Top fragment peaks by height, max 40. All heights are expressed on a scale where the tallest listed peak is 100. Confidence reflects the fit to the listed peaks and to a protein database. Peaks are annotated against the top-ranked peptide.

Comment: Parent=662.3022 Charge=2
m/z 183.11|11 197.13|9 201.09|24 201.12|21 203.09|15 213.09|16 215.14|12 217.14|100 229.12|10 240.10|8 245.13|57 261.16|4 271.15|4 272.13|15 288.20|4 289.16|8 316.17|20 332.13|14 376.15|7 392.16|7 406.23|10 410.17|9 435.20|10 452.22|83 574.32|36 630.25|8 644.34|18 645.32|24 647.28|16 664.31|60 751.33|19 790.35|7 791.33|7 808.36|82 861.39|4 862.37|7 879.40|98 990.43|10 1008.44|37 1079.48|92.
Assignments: 217.14 is a2+, 879.40 is y8+, 1079.48 is y10+, 452.22 is y3+, 808.36 is y7+, 664.31 is y5+, 245.13 is b2+, 1008.44 is y9+, 201.09 is internal AE, 316.17 is b3+, 751.33 is y6+, 647.28 is y5-NH3+, 213.09 is internal PD, 203.09 is internal MA, 332.13 is internal MAE, 435.20 is y3-NH3+, 990.43 is y9-H2O+, 289.16 is y2+, 791.33 is y7-NH3+, 376.15 is internal PDY, 790.35 is y7-H2O+, 862.37 is y8-NH3+, 861.39 is y8-H2O+
Top hit: LMAEAGSPDYNR (0.99)
Formula: C55H86N16O20S; Matched intensity: 79%; From protein: Putative 40S ribosomal protein S33 (LMXM_26_1630, E9AYE2); Protein positions: 47-58; Precursor neutral mass: 1322.590 Da; Stretches of unproven order: L1-M2, P8-D9, N11-R12

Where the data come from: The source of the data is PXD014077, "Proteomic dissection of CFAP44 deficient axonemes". The material is from Leishmania mexicana MHOM/GT/2001/U1103. Experimental condition: strain: MHOM/GT/2001/U1103 Cas9 T7; material: flagellar skeletons (axonemes) of promastigotes; genotype: parental (Cas9 T7); extract: detergent- and salt-insoluble flagellar skeleton fraction. The proteins were cleaved with trypsin. Note that the data were acquired on Q Exactive with HCD fragmentation.